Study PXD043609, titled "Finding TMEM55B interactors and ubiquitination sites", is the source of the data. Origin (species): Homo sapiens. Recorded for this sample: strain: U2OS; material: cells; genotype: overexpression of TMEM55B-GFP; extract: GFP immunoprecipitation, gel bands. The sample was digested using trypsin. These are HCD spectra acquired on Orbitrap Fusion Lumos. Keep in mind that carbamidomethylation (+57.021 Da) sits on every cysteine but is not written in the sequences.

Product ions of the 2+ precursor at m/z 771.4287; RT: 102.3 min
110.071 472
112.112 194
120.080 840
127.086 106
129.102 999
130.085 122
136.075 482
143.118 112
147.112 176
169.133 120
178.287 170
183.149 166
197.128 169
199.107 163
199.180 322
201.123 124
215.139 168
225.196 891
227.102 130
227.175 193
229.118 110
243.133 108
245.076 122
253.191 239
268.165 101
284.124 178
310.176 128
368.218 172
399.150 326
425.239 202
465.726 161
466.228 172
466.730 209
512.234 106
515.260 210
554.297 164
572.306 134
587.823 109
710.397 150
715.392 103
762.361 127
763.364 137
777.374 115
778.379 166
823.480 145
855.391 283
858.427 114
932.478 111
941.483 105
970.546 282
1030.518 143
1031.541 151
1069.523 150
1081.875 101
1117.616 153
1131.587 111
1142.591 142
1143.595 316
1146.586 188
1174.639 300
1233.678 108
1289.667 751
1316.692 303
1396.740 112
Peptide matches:
1) [+26.0157]-LLDGFFIRPFYK (confidence 90%)
Share of listed intensity explained: 49%; Backbone bonds with an ion: 9 of 11; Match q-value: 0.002; Observed mass: 1540.843 Da
Explained peaks:
110.071 472 ?
112.112 194 a1
120.080 840 F immonium
127.086 106 ?
129.102 999 y1-H2O
130.085 122 y1-NH3
136.075 482 Y immonium
143.118 112 ?
147.112 176 y1
169.133 120 ?
178.287 170 ?
183.149 166 ?
197.128 169 ?
199.107 163 ?
199.180 322 ?
201.123 124 internal LD-CO
215.139 168 ?
225.196 891 a2
227.102 130 ?
227.175 193 ?
229.118 110 internal LD
243.133 108 ?
245.076 122 ?
253.191 239 b2
268.165 101 ?
284.124 178 ?
310.176 128 y2
368.218 172 b3
399.150 326 ?
425.239 202 b4
465.726 161 ?
466.228 172 ?
466.730 209 ?
512.234 106 ?
515.260 210 ?
554.297 164 y4
572.306 134 b5
587.823 109 y9^2
710.397 150 y5
715.392 103 ?
762.361 127 ?
763.364 137 ?
777.374 115 ?
778.379 166 ?
823.480 145 y6
855.391 283 ?
858.427 114 ?
932.478 111 ?
941.483 105 ?
970.546 282 y7
1030.518 143 ?
1031.541 151 ?
1069.523 150 ?
1081.875 101 ?
1117.616 153 y8
1131.587 111 ?
1142.591 142 ?
1143.595 316 ?
1146.586 188 ?
1174.639 300 y9
1233.678 108 ?
1289.667 751 y10
1316.692 303 ?
1396.740 112 ?